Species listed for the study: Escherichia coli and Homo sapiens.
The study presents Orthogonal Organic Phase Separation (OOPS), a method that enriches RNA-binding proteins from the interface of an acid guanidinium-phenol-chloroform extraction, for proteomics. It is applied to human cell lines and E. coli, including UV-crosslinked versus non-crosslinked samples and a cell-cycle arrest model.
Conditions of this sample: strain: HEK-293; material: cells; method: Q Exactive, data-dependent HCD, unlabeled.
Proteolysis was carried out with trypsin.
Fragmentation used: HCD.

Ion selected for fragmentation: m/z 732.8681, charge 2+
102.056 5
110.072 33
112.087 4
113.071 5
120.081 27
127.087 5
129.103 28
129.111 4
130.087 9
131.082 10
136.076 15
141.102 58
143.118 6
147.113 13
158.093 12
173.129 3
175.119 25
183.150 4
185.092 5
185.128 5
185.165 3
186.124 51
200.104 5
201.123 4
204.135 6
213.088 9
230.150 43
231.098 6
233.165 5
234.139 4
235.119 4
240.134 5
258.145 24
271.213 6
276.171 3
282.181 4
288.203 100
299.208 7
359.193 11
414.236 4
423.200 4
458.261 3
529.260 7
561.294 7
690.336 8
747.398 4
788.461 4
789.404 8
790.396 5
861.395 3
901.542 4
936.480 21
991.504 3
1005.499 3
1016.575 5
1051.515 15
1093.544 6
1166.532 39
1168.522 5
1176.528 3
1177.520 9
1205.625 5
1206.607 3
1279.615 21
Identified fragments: imm. E = 102.056; imm. R-NH3 = 112.087; imm. F = 120.081; y1-NH3 = 158.093; y1 = 175.119; int ET-H2O = 213.088; int ET = 231.098; a2 = 271.213; b2-NH3 = 282.181; y2 = 288.203; b2 = 299.208; b3 = 414.236; b4 = 529.260; y5 = 561.294; y6 = 690.336; y7 = 789.404; y8 = 936.480; b8 = 1005.499; y9 = 1051.515; y10 = 1166.532; b10 = 1177.520; y11 = 1279.615
Suggested sequence: K(+57.02)LDDFVETGDIR
How sure: likely
Alternative assignments: (+57.02)-KLDDFVETGDIR, long shot
From protein: Lysosome membrane protein 2 (SCARB2, Q14108)
Position in protein: 391-402